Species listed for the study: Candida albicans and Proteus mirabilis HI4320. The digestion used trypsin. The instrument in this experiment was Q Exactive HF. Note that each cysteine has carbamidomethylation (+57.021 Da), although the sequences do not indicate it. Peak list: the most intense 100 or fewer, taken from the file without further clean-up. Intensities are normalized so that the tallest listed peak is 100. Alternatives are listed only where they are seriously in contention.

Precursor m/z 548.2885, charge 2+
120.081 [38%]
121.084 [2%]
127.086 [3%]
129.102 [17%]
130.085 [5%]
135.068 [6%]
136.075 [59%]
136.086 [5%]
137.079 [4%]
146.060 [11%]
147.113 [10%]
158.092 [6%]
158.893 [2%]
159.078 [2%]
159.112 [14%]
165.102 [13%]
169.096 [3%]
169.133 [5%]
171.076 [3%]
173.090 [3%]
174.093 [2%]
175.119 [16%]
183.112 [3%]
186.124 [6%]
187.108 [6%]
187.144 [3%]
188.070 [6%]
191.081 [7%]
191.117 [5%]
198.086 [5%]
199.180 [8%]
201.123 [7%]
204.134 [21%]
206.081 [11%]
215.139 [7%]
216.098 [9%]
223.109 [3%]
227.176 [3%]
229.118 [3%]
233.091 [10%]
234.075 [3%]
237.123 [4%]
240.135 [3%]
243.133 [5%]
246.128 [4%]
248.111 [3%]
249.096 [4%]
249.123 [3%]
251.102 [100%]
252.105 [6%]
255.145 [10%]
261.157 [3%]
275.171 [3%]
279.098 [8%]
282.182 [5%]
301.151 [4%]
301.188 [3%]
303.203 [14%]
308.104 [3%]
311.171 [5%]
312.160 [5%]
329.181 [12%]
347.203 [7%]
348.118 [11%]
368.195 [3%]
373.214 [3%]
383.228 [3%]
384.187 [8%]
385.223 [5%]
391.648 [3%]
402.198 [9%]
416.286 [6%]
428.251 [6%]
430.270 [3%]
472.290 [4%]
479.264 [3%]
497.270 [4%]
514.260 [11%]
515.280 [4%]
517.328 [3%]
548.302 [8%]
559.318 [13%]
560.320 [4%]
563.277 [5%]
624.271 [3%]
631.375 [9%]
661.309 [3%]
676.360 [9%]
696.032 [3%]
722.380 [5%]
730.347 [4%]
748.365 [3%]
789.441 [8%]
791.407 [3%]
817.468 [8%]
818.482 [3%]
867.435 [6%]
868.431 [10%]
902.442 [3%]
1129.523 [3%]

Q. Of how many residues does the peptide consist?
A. 10 residues.

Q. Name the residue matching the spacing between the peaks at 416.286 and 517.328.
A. The two peaks differ by 101.042; this matches threonine (T), residue mass 101.048.

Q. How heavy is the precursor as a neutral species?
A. The value is 1094.562 Da, the product of (m/z − 1.00728) and 2.

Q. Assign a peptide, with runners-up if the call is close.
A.
* DYSVNTLVGK: high

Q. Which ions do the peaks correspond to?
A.
| m/z | ion |
|---|---|
| 147.113 | y1 |
| 204.134 | y2 |
| 303.203 | y3 |
| 416.286 | y4 |
| 517.328 | y5 |
| 631.375 | y6 |
| 817.468 | y8 |
| 279.098 | b2 |
| 129.102 | y1-18 |
| 130.085 | y1-17 |
| 186.124 | y2-18 |
| 187.108 | y2-17 |
| 348.118 | b3-18 |
| 251.102 | a2 |
| 301.151 | internal SVN |
| 311.171 | internal NTL-18 |
| 329.181 | internal NTL |
| 402.198 | internal SVNT |
| 428.251 | internal VNTL |
| 136.075 | imm Y |
| 137.079 | imm Y M+1 |
| 252.105 | a2 M+1 |
Probable co-eluting peptide: RIDEFSATYSVTPR [z=3] - y1 175.119, y4 472.290, b4 514.260, y5 559.318, y6 722.380, b6 748.365